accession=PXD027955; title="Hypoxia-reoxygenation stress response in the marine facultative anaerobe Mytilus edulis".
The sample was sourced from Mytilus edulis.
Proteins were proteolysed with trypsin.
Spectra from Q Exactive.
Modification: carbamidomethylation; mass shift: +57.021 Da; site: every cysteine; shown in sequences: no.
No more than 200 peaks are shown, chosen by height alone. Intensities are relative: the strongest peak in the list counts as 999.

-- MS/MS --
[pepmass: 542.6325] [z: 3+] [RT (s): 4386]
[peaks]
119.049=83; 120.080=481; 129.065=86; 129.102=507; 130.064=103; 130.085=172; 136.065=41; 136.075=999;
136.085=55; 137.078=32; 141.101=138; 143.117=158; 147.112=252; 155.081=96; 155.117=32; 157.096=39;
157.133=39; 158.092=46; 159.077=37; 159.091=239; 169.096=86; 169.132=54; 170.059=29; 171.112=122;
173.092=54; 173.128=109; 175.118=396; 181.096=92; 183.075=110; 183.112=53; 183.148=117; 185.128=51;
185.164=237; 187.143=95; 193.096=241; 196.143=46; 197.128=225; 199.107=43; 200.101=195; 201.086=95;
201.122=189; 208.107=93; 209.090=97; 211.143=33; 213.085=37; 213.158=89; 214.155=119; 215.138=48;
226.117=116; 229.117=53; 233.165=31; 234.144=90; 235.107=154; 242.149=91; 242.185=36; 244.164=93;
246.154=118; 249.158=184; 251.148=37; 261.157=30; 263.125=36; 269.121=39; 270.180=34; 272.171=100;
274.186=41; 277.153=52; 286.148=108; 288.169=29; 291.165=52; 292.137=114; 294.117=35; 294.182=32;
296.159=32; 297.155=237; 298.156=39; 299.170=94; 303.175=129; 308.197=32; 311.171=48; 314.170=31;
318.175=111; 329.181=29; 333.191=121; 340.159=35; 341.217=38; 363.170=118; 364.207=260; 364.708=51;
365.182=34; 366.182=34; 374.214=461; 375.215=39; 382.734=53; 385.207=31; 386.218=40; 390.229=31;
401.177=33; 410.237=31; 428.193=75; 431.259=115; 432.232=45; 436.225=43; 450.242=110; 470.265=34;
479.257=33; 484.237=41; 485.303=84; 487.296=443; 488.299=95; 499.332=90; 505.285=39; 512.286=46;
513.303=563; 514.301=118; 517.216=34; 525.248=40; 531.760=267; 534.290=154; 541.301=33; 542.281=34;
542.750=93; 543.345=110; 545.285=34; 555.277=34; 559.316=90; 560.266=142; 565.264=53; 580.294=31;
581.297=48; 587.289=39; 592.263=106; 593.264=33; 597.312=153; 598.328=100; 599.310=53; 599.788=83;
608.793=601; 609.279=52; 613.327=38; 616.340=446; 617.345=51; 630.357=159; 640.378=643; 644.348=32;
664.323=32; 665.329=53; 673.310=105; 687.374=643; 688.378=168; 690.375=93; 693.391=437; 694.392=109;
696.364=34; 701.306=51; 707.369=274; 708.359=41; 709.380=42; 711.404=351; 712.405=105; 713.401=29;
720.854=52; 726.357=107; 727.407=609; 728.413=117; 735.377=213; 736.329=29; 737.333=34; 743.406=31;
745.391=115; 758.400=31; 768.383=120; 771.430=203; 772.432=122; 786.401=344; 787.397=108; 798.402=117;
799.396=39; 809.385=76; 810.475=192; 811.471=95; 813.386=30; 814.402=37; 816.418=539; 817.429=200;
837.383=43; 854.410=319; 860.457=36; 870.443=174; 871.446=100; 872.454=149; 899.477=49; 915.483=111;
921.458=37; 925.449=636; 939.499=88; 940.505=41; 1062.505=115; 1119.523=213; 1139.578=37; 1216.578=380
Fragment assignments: 175.118 -> y1, 303.175 -> y2, 374.214 -> y3, 487.296 -> y4, 616.340 -> y5, 687.374 -> y6, 816.418 -> y7, 915.483 -> y8, 329.181 -> b3, 513.303 -> b5, 711.404 -> b7, 810.475 -> b8, 939.499 -> b9, 470.265 -> b9^2, 1139.578 -> b11, 158.092 -> y1-NH3, 286.148 -> y2-NH3, 598.328 -> y5-H2O, 599.310 -> y5-NH3, 798.402 -> y7-H2O, 183.112 -> b2-NH3, 311.171 -> b3-H2O, 693.391 -> b7-H2O, 485.303 -> a5, 296.159 -> internal-EAL-H2O, 314.170 -> internal-EAL, 385.207 -> internal-AEAL, 375.215 -> y3 isotope, 488.299 -> y4 isotope, 617.345 -> y5 isotope, 688.378 -> y6 isotope, 694.392 -> b7-H2O isotope, 712.405 -> b7 isotope, 811.471 -> b8 isotope, 940.505 -> b9 isotope
Sequence: KAEALPTVEAELAQR
Assignment confidence: 0.99
Not ruled out: -
Modifications: none
Calculated monoisotopic mass: 1624.8784 Da
Matched intensity: 25%
Organism: Mytilus edulis
Looks chimeric with: VAQLPGHAQEFFQR, charge 3, m/z 543.28; its peaks: 171.112 -> b2, 299.170 -> b3, 450.242 -> y3, 597.312 -> y4, 726.357 -> y5, 854.410 -> y6, 925.449 -> y7, 1062.505 -> y8, 1119.523 -> y9, 1216.578 -> y10